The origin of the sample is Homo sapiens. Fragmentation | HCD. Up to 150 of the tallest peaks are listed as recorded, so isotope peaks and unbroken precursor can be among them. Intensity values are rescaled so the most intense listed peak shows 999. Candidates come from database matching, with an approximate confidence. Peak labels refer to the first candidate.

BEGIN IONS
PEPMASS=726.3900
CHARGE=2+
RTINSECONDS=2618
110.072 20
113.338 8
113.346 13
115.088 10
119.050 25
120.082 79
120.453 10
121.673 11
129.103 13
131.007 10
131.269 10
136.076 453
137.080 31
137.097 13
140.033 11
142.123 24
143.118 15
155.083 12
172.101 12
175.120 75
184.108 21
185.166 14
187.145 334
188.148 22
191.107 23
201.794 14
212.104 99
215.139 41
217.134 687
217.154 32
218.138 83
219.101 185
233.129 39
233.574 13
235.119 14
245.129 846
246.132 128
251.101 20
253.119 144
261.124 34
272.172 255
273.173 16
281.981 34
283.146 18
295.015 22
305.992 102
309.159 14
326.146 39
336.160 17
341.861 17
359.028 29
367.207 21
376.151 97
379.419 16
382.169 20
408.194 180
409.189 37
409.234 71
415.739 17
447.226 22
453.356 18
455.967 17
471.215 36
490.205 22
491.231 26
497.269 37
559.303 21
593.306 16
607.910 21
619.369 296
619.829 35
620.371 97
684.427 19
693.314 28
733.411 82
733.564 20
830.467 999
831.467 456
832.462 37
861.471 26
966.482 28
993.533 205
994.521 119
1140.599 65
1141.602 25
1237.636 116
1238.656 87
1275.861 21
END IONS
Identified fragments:
175.120	y1
272.172	y2
409.234	y3
619.369	y5
733.411	y6
367.207	y6++
830.467	y7
415.739	y7++
993.533	y8
497.269	y8++
1140.599	y9
215.139	b2
187.145	a2
184.108	int. PN-CO
212.104	int. PN
217.134	int. PF-CO
233.129	int. YP-CO
235.119	int. HP
245.129	int. PF
261.124	int. YP
309.159	int. PNP
408.194	int. PFY
559.303	int. PNPLH
110.072	Imm-H
120.082	Imm-F
136.076	Imm-Y
137.080	Imm-Y 13C
188.148	a2 13C
218.138	int. PF-CO 13C
246.132	int. PF 13C
273.173	y2 13C
620.371	y5 13C
831.467	y7 13C
1141.602	y9 13C
Possible identities:
  TIPFYPNPLHPR - 0.90
Mods: none
Calculated monoisotopic mass: 1450.7721 Da
Precursor mass error: -4.6 ppm
Explained intensity: 76%
Cleavages seen: 9 of 11
From protein: F-box only protein 7 (FBXO7, Q9Y3I1)
Protein positions: 421-432
Taxon: Homo sapiens
Neutral mass: 1450.765 Da
Residues whose order the peaks leave open: T1-I2, P8-L9